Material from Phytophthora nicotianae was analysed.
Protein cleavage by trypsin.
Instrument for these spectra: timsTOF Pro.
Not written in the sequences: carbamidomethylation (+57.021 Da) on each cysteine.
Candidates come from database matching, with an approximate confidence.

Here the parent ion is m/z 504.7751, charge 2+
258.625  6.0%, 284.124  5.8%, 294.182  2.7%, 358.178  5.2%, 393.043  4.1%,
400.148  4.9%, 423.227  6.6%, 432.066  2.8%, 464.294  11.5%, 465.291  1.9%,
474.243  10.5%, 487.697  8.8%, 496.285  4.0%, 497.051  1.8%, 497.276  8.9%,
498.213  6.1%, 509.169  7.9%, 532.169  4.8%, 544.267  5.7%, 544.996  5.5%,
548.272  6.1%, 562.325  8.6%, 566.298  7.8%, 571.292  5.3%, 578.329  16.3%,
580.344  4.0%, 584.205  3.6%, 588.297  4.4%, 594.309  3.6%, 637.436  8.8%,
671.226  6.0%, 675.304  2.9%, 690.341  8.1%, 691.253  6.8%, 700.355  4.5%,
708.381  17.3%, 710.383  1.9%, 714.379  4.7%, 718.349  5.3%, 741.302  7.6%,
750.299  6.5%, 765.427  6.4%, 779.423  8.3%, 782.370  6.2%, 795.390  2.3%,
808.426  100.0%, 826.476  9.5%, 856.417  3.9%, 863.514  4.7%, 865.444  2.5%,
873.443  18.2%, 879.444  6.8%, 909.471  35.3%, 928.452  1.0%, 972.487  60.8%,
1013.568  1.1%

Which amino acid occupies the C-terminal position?
Residue: lysine (K).

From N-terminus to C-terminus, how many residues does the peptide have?
9 residues.

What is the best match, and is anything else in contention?
VTTENGLFK, high

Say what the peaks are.
- y2+, 294.182
- y4+, 464.294
- y5+, 578.329
- y6-NH3+, 690.341
- y7+, 808.426
- y8+, 909.471

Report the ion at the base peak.
The ion y7+ gives the peak at m/z 808.426; it corresponds to the last 7 residues (TENGLFK), charge 1+.